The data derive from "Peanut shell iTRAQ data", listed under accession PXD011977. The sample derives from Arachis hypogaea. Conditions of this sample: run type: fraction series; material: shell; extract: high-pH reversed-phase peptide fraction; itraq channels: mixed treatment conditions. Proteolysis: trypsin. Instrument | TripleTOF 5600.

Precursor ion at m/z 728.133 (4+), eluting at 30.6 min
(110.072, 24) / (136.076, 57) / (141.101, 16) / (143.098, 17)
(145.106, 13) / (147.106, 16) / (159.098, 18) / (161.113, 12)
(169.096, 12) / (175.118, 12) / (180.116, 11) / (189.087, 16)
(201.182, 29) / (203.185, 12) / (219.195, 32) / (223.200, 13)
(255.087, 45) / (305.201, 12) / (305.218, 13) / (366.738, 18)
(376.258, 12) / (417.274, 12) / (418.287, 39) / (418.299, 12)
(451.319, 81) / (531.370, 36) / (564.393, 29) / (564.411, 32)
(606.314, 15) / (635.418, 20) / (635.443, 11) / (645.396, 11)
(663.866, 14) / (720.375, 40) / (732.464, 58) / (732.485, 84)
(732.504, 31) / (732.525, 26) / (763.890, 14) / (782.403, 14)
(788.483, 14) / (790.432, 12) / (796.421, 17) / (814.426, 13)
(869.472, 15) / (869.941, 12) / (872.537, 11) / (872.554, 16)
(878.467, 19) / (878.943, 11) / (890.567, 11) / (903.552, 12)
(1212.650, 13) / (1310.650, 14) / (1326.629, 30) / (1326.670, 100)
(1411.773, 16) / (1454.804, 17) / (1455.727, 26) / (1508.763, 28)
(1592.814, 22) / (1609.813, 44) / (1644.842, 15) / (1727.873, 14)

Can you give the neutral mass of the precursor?
Mass (neutral) 2908.503 Da, computed as (m/z − 1.00728) × 4.

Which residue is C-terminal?
Lysine, i.e. K.

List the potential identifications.
(+304.21)-ILWANHGDDISTQYTGTPALK(+304.21), near certain, 99%

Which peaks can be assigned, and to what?
immonium H = 110.072, immonium Y = 136.076, int. PA-CO = 141.101, int. PA = 169.096, int. ST = 189.087, y5++ = 417.274, b1+ = 418.299, y1+ = 451.319, b2+ = 531.370, y2+ = 564.411, y3+ = 635.443, b10++ = 720.375, y4+ = 732.485, b11++ = 763.890, b4+ = 788.483, b12++ = 814.426, b13-NH3++ = 869.941, y6-H2O+ = 872.554, b13++ = 878.467, y6+ = 890.567, b9+ = 1326.670, b11-H2O+ = 1508.763, b12-H2O+ = 1609.813

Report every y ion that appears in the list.
y1, y2, y3, y4, y5 and y6.

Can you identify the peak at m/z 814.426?
The peak at m/z 814.426 comes from b12++, that is, the first 12 residues (ILWANHGDDIST), charge 2+.

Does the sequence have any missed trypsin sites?
Count: 0.

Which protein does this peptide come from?
SAC domain-containing protein (Ahy_Scaffold1g107201, A0A444WUZ4), residues 443 to 463.